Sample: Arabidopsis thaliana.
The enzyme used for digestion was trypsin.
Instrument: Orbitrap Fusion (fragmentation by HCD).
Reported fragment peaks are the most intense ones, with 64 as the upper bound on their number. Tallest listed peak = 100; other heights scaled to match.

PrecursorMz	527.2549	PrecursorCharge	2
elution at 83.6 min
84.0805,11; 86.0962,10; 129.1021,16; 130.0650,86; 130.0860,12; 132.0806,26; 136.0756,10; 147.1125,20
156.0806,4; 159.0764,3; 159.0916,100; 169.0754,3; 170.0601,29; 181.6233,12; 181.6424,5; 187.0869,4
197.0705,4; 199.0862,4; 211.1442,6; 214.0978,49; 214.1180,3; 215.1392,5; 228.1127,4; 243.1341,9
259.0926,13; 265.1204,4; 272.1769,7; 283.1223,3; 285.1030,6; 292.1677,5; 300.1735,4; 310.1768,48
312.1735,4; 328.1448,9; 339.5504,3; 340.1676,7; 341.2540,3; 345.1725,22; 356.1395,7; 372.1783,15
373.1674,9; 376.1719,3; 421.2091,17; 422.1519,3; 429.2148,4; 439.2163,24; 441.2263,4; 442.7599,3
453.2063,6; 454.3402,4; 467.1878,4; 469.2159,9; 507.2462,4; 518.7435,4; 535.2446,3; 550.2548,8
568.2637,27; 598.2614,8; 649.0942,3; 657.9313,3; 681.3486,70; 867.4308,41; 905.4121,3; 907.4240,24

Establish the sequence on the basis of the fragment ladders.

The 2+ precursor at m/z 527.2549 corresponds to a neutral mass of 1052.495 Da.

y series, C-terminal end first, starting from the mass of water plus a proton (19.018):
y1 147.1125: +128.0947 = K
y2 310.1768: +163.0643 = Y
y3 439.2163: +129.0395 = E
y4 568.2637: +129.0474 = E
y5 681.3486: +113.0849 = L/I
y6 867.4308: +186.0822 = W
How far from the last y ion to MH+? 186.07 = W

Matched peptide: WWLEEYK. Calculated mass: 1052.497 Da. The ladders do not distinguish L from I.

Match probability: 99%
Annotated peaks: immonium K-NH3 (84.08); immonium L/I (86.10); y1-H2O (129.10); y1-NH3 (130.09); immonium Y (136.08); y1 (147.11); immonium W (159.09); internal LE-CO (215.14); internal LE (243.13); internal EE (259.09); internal WL-CO (272.18); y2-H2O (292.17); internal WL (300.17); y2 (310.18); a2 (345.17); internal LEE (372.18); b2 (373.17); y3-H2O (421.21); internal WLE (429.21); y3 (439.22); parent-NH3²⁺ (518.74); internal LEEY (535.24); y4-H2O (550.25); y4 (568.26); y5 (681.35); y6 (867.43)